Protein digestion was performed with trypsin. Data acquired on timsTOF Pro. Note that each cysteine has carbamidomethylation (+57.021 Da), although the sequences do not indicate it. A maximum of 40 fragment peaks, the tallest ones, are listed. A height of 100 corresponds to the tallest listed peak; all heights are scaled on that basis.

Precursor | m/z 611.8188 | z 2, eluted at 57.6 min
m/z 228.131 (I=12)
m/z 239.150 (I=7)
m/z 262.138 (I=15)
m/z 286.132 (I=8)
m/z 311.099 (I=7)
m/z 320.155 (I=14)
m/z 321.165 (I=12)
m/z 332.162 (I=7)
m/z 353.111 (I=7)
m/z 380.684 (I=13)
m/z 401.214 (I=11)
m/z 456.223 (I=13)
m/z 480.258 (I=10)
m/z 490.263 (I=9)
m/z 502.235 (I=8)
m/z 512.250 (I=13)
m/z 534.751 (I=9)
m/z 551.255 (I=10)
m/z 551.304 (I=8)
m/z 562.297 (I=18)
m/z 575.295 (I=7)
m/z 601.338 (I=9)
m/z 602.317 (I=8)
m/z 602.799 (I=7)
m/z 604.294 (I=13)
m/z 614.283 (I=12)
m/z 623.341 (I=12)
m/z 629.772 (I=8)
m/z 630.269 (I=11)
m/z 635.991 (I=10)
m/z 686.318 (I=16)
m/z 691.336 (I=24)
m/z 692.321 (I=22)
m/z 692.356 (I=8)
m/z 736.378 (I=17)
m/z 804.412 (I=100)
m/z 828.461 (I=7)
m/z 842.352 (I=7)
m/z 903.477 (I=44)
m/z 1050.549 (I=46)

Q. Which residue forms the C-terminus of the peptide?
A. Lysine, symbol K.

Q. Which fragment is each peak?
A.
  262.138 y(2)+
  604.294 y(5)+
  691.336 y(6)+
  804.412 y(7)+
  903.477 y(8)+
  1050.549 y(9)+
  320.155 b(3)+
  401.214 b(4)-H2O+
  601.338 b(6)-H2O+
  828.461 b(8)-H2O+

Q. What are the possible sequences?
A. TAFVLSNIDDK
Match confidence: very high

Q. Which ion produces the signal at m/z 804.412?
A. Assignment for m/z 804.412: y(7)+, i.e. the last 7 residues (LSNIDDK), charge 1+.

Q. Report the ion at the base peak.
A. At m/z 804.412 the ion is y(7)+, which denotes the last 7 residues (LSNIDDK), charge 1+.

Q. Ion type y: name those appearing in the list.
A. y2, y5, y6, y7, y8 and y9.